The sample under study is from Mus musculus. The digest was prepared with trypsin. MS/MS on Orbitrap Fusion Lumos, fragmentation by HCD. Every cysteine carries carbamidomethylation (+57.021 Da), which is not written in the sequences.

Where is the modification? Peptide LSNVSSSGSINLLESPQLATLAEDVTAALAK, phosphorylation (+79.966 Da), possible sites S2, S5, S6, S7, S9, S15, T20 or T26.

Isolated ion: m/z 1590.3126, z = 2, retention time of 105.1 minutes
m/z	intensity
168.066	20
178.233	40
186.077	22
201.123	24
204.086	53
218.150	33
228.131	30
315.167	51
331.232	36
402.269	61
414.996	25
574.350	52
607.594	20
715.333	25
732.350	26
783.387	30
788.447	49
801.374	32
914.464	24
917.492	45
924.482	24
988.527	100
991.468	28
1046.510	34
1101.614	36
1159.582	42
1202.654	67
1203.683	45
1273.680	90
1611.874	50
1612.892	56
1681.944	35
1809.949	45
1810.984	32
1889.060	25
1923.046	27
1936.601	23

Localized to S15: LSNVSSSGSINLLES[+79.9663]PQLATLAEDVTAALAK. y12 at 1202.654, y13 at 1273.680 and y16 at 1611.874 can be matched with the modification on S15, but not with it on T20. Putting the modification on S15 matches b11 at 1046.510 and b12 at 1159.582; putting it on S9 does not. Looking at b8 at 732.350, b11 at 1046.510 and b12 at 1159.582, the match is with S15, not with S7.

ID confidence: near certain, 99%
Matched peaks:
y10: 988.527
y13: 1273.680
y12: 1202.654
y4: 402.269
y6: 574.350
b3: 315.167
y16: 1611.874
y8: 788.447
y18-H3PO4: 1809.949
y9: 917.492
b12: 1159.582
y3: 331.232
y11: 1101.614
b11: 1046.510
y2: 218.150
b9-H2O: 801.374
y19-H3PO4: 1923.046
b8: 732.350
b8-NH3: 715.333
b10-H2O: 914.464
b2: 201.123